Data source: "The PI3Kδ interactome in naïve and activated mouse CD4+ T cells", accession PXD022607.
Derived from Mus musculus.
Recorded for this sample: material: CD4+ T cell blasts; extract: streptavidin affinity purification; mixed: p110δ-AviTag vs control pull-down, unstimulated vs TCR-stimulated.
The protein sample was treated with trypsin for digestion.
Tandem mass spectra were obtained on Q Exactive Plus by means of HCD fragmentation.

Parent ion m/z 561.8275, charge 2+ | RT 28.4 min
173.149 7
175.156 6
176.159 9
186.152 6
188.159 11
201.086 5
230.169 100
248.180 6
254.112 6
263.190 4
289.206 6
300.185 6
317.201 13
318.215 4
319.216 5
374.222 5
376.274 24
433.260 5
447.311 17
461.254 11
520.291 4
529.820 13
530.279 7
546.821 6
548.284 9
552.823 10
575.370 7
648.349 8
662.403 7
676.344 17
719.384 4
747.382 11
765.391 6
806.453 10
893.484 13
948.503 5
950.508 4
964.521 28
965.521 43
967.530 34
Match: [+229.1629]-SGSSQAK[+229.1629] (very strong)
Mods: a TMT 6/10/11-plex tag on the N-terminus and a TMT 6/10/11-plex tag on K7
Elemental formula: C41[13C]8H85N11[15N]2O16
Cleavages seen: 6 of 6
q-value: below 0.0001
Order not shown by the fragments: none
Labelled peaks: cleaved tag 230.169, y_1 376.274, y_2 447.311, b_5 676.344, b_1 317.201, b_3 461.254, b_6 747.382, y_6 806.453, precursor-H2O++ 552.823, b_4 548.284, a_5 648.349, y_3 575.370, b_4-H2O 530.279, y_4 662.403, a_1 289.206, a_3 433.260, b_2 374.222, a_4 520.291, a_6 719.384